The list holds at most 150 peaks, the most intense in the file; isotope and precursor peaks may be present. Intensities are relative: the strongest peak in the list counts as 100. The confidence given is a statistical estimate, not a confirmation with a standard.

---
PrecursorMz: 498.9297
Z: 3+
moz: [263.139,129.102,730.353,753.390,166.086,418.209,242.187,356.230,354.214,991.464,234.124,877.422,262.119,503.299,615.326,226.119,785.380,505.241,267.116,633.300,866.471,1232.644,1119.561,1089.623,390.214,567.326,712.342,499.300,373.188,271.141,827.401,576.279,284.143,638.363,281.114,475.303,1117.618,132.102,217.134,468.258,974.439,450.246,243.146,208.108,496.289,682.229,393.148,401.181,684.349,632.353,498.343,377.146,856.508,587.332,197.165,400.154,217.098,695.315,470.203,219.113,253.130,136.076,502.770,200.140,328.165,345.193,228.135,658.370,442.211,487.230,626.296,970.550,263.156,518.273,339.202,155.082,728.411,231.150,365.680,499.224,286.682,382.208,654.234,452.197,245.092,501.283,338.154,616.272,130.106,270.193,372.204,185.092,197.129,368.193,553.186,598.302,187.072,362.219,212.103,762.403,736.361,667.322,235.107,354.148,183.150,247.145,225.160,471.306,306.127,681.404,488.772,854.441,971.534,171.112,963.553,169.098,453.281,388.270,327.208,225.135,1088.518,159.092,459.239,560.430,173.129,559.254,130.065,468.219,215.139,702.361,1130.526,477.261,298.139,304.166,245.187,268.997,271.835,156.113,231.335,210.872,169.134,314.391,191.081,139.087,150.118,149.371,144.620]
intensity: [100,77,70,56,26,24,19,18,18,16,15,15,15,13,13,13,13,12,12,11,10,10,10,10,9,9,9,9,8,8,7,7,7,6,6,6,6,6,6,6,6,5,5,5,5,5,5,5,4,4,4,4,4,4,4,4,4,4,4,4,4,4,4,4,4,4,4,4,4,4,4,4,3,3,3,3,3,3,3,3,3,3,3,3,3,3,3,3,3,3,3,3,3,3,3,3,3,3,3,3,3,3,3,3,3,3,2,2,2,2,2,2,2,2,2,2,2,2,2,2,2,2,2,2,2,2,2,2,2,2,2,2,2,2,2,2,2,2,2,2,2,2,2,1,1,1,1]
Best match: IKNFPGAKNFDPF
Confidence: 0.99
Close rivals: none
Modifications: none
Calculated monoisotopic mass: 1493.7667 Da
Error: +0.4 ppm
Matched intensity: 32%
Cleavages seen: 9 of 12
Organism: Caenorhabditis elegans
Measured neutral mass: 1493.767 Da
Stretches of unproven order: I1-K2, P5-A7
Fragment annotation:
166.086: y1
263.139: y2
242.187: b2
356.230: b3
503.299: b4
728.411: b7
856.508: b8
970.550: b9
1117.618: b10
1232.644: b11
877.422: y8-H2O
225.160: b2-NH3
339.202: b3-NH3
243.146: b4-H2O 2+
477.261: b9-NH3 2+
475.303: a4
1089.623: a10
226.119: int PGA
354.214: int PGAK
373.188: int FPGA
377.146: int NFD
390.214: int KNF
468.258: int PGAKN
505.241: int KNFD
615.326: int PGAKNF

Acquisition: organism=Caenorhabditis elegans. Experimental condition: strain: syp-4::ha(ie29); gfp::cosa-1(meIs8); genotype: HA-tagged SYP-4, GFP-tagged COSA-1; material: meiotic nuclei from germline; time: young adult (48 hours after L1); medium: peptone-enriched nematode growth medium with E. coli OP50; treatment: bait: anti-HA antibody (SYP-4::HA); extract: anti-HA immunoprecipitation, in-gel digestion. Digest: chymotrypsin.